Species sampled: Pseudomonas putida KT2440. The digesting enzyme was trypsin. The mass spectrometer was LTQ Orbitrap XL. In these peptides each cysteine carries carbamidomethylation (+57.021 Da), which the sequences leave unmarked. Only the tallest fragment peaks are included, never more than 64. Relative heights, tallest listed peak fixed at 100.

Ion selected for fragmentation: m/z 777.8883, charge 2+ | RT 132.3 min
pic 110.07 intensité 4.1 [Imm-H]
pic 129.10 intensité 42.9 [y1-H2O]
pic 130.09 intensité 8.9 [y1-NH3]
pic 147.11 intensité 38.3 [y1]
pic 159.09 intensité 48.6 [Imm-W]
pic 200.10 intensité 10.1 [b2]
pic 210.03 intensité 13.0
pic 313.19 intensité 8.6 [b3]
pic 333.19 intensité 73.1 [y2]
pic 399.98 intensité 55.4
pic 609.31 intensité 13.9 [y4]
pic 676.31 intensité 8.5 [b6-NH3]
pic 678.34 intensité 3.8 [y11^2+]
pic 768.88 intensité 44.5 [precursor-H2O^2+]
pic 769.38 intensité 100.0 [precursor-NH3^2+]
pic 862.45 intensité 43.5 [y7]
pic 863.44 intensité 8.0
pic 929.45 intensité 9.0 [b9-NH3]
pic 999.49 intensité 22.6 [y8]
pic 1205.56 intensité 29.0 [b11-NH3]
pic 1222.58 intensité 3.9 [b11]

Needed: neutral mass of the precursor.
1553.762 Da. Working: subtract the proton mass 1.00728 from the m/z, then multiply by 2.

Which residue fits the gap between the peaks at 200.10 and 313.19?
The residue matching the gap of 113.09 is leucine or isoleucine (L/I), residue mass 113.08.

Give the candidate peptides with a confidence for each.
QALNEHGPVFEWK
How sure: 0.99

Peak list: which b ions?
b2, b3 and b11.

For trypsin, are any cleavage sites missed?
None.

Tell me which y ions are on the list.
y1, y2, y4, y7, y8 and y11.

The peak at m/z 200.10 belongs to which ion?
m/z 200.10 is assigned as b2, that is, the first 2 residues (QA), charge 1+.